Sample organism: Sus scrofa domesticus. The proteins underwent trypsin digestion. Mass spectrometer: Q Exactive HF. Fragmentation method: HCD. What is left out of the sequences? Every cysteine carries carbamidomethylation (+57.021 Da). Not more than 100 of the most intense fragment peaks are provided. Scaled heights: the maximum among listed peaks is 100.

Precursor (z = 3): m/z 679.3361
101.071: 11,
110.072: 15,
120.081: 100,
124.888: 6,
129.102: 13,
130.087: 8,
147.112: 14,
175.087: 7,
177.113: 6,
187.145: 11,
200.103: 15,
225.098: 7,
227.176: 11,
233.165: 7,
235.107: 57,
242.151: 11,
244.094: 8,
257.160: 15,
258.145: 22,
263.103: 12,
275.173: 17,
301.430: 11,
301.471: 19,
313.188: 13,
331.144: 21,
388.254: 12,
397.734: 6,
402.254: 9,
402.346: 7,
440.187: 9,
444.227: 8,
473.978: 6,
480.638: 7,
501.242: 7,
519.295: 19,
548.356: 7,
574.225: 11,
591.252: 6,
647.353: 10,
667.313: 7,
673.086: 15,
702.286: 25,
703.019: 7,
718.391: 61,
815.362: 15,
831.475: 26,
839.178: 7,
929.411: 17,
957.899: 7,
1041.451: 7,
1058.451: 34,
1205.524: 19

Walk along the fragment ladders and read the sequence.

Neutral precursor mass: 2034.986 Da, from m/z 679.3361 at charge 3+.

y series, reading in from the C-terminus, initial value water plus a proton (19.018):
y1 147.112: +128.094 = K
y2 275.173: +128.061 = Q
y3 388.254: +113.081 = L/I
y4 519.295: +131.041 = M
y5 647.353: +128.058 = Q
y6 718.391: +71.038 = A
y7 831.475: +113.084 = L/I
The gap from the last y ion to the whole peptide (MH+) is 1204.52, which corresponds to an unresolved gap

b ladder, starting at 1.007 for a proton, read from the N-terminus:
b2 263.103: +262.096 = a gap that may be D + F, or M + M (this step gives no order)
b? 574.225: +311.122 = an unresolved gap
b? 702.286: +128.061 = Q
b? 815.362: +113.076 = L/I
b? 929.411: +114.049 = N
b? 1058.451: +129.040 = E
b? 1205.524: +147.073 = F

Partial sequence: {262.096}{311.122}QLNEFLAQMLQK. Each L may be isoleucine.

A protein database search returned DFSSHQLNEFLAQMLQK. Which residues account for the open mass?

- DF: calculated 262.095, observed 262.096
- SSH: calculated 311.123, observed 311.122
Peptide mass: 2034.983 Da (calculated).

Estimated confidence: firm
Peak annotations: 147.112 -> y1+ +K; 275.173 -> y2+ +Q; 388.254 -> y3+ +L; 519.295 -> y4+ +M; 647.353 -> y5+ +Q; 718.391 -> y6+ +A; 831.475 -> y7+ +L; 263.103 -> b2+ +DF; 574.225 -> b5+ +SSH; 702.286 -> b6+ +Q; 815.362 -> b7+ +L; 929.411 -> b8+ +N; 1058.451 -> b9+ +E; 1205.524 -> b10+ +F; 129.102 -> y1-H2O+; 130.087 -> y1-NH3+; 257.160 -> y2-H2O+; 258.145 -> y2-NH3+; 235.107 -> a2+; 200.103 -> internal AQ; 225.098 -> internal SH; 242.151 -> internal QL; 244.094 -> internal NE; 313.188 -> internal LAQ; 331.144 -> internal AQM; 440.187 -> internal SSHQ; 444.227 -> internal LAQM; 101.071 -> imm Q; 110.072 -> imm H; 120.081 -> imm F